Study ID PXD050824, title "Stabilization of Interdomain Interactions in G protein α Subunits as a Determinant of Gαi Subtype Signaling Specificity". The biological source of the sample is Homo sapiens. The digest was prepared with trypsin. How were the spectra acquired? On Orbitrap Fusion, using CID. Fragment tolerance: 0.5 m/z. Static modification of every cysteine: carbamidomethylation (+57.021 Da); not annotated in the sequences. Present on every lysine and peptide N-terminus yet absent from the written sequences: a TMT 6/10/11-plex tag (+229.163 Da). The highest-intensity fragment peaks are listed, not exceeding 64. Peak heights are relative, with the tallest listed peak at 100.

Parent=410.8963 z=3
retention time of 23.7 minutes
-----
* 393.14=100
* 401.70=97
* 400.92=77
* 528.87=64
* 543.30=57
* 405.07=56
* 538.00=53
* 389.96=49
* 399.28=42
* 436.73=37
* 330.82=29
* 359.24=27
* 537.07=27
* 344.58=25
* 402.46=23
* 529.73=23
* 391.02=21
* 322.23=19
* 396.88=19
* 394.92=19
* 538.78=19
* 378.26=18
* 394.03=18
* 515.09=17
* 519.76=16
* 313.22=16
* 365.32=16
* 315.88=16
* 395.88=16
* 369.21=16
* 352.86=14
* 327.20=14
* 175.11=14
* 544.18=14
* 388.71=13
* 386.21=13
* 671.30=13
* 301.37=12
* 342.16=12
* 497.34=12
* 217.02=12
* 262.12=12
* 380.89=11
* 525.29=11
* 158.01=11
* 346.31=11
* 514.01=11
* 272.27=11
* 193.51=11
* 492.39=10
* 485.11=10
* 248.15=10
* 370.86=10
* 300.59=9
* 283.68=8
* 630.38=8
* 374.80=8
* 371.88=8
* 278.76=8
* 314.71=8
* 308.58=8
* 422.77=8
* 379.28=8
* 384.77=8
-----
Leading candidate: RQSSPSPSR (confidence 99%)
Mass error: -0.7 ppm; Share of listed intensity explained: 32%; Bond coverage: 7 of 8; From protein: SH2 domain-containing adapter protein B (SHB, Q15464); Protein positions: 360-368
Peak annotations: {"y1": 175.11, "y2": 262.12, "y5": 543.30, "y5 2+": 272.27, "y6": 630.38, "y6 2+": 315.88, "b1": 386.21, "b3 2+": 301.37, "b5 2+": 393.14, "b6 2+": 436.73, "b8 2+": 528.87, "y3 or y7 2+": 359.24, "prec-H2O 3+": 405.07, "y5 M+1": 544.18}